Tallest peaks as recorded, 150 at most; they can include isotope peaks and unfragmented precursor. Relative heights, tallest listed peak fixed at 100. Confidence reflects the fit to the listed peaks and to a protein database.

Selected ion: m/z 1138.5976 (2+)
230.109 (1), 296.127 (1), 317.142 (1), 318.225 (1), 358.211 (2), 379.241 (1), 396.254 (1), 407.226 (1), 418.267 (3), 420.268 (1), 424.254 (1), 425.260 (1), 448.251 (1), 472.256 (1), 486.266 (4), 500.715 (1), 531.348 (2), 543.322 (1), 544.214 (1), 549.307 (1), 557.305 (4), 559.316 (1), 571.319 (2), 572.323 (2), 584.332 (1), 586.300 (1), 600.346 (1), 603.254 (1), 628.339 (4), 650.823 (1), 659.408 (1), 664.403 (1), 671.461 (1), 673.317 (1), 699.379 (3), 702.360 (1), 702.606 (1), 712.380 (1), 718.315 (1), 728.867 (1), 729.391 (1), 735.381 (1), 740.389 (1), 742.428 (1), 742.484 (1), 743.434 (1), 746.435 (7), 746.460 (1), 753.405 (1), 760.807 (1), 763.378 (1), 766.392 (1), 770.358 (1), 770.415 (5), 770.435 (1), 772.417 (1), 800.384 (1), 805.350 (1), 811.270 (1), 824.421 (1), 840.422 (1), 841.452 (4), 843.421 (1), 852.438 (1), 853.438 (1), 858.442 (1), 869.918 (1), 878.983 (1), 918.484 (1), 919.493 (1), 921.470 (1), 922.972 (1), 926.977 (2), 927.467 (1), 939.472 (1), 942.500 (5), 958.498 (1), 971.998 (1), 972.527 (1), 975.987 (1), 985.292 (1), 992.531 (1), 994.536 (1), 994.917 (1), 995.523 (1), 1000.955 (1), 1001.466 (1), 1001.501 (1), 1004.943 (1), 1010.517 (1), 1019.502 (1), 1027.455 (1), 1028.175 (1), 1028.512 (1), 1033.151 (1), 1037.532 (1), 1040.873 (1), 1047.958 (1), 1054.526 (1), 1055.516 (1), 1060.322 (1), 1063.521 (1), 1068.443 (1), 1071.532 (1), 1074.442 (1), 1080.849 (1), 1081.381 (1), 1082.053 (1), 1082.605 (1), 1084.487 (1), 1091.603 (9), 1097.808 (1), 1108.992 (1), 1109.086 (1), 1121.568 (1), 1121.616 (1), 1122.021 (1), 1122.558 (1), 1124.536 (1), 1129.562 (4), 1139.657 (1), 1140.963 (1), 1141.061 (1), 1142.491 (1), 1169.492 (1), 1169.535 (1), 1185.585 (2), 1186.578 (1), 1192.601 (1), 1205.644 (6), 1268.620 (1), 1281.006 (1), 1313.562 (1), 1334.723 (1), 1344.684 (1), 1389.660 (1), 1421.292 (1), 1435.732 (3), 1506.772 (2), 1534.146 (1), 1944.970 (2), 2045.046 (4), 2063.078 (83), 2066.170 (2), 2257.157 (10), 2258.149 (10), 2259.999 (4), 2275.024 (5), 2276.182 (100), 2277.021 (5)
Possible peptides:
#1 NVPLFQAATENPTFSQLTIGK | 0.99
Modified residues: none
Chemical formula: C103H162N26O32
Calculated mass: 2275.1848 Da
Share of listed intensity explained: 68%
Bond coverage: 13 of 20
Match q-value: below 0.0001
Protein match: Alpha-2-macroglobulin-like (LOC113084447, A0A6P6NNZ7)
Position in protein: 442-462
Residues whose order the peaks leave open: N1-V2, P3-L4, P12-F14, T18-K21
Peak annotations: 2276.182 is parent; 2063.078 is y(19); 1091.603 is y(10); 746.435 is y(7); 1205.644 is y(11); 770.415 is b(7); 942.500 is b(9); 486.266 is PLFQ internal; 841.452 is b(8); 2045.046 is y(19)-H2O; 628.339 is PLFQAA internal; 557.305 is PLFQA internal; 1435.732 is y(13); 699.379 is b(6); 418.267 is y(4); 1506.772 is y(14); 1185.585 is b(11); 531.348 is y(5); 926.977 is y(17) 2+; 571.319 is b(5); 358.211 is PLF internal; 1054.526 is b(10)-NH3; 659.408 is y(6); 424.254 is b(4); 407.226 is b(4)-NH3; 1071.532 is b(10); 543.322 is a(5); 824.421 is b(8)-NH3; 425.260 is b(4) iso1

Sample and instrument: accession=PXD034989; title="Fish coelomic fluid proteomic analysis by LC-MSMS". The digesting enzyme was trypsin. Spectra were acquired on timsTOF Pro.